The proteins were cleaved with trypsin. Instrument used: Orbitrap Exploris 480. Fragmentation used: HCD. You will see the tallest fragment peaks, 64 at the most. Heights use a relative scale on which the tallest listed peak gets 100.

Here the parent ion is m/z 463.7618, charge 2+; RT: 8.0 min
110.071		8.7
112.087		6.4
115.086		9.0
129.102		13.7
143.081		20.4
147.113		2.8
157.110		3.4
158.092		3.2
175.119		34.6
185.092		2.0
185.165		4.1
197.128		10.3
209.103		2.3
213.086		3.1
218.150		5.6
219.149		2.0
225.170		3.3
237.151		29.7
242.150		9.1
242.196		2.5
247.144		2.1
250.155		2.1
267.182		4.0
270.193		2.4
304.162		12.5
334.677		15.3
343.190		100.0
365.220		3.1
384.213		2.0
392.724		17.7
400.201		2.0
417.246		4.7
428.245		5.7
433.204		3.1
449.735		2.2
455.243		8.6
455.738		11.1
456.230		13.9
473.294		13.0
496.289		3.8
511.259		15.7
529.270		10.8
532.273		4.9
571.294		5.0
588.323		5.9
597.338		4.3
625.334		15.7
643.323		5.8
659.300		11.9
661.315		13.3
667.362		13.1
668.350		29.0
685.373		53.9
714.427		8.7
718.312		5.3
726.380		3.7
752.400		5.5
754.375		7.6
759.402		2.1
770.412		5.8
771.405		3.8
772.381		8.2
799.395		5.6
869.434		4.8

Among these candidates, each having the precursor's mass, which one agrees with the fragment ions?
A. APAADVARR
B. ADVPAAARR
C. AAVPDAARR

AAVPDAARR, option C.

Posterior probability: 0.99
Fragment ions:
y(6)++ 343.190
y(6) 685.373
y(1) 175.119
y(4)++ 237.151
y(6)-NH3 668.350
b(2) 143.081
y(7)++ 392.724
int. PDAAR 511.259
y(6)-NH3++ 334.677
y(6)-H2O 667.362
y(4) 473.294
int. VP 197.128
b(3) 242.150
a(2) 115.086
prec-NH3++ 455.243
Imm-R-NH3 112.087
y(5) 588.323
y(8)++ 428.245
b(8) 752.400
y(5)-NH3 571.294
y(1)-H2O 157.110
y(1)-NH3 158.092
int. PD 213.086
y(7)-NH3++ 384.213
int. PD-CO 185.092